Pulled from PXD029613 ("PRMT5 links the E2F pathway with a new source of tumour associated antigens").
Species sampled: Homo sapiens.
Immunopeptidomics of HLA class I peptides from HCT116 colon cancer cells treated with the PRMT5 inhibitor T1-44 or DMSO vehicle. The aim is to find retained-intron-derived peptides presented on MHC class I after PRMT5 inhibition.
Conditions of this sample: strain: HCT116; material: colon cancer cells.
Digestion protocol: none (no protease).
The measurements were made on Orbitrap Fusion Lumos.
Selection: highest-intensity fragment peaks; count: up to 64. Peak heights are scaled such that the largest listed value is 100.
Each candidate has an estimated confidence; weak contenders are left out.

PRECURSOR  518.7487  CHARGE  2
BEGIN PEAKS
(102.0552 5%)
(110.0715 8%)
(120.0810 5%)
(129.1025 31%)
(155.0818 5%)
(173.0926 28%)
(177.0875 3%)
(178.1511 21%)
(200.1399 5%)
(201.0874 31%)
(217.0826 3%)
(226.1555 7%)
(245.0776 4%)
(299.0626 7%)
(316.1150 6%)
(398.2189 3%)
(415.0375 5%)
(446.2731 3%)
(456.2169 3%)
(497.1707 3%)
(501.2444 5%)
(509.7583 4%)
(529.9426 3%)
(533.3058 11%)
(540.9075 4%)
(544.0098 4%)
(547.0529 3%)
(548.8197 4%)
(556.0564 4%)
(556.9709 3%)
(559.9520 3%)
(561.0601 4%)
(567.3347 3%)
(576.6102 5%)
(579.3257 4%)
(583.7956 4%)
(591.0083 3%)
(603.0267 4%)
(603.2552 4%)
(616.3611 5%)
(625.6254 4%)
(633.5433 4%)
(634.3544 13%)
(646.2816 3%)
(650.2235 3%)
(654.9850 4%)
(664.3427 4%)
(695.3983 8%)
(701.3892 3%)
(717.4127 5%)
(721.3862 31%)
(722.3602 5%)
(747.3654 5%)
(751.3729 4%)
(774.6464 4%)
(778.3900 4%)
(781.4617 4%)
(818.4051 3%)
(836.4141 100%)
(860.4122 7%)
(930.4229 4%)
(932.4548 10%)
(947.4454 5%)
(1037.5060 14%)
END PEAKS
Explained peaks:
mz,ion
102.0552,E immonium
173.0926,a2
177.0875,y2
201.0874,b2
217.0826,internal-ED-28
245.0776,internal-ED
316.1150,b3
446.2731,y4
533.3058,y5
634.3544,y6
721.3862,y7
818.4051,y8-18
836.4141,y8
860.4122,b8
930.4229,b9-17
947.4454,b9
Rank 1: AEDSTSRLSA
P(correct): 0.99
Elemental formula: C40H69N13O19
Calculated mass: 1035.4833 Da
Precursor error: -0.4 ppm
Intensity explained: 49%
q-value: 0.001
Protein: F-box DNA helicase 1 (FBH1, Q8NFZ0)
Location: 166-175
Taxon: Homo sapiens
Residues the ladder does not order: A1-E2, R7-L8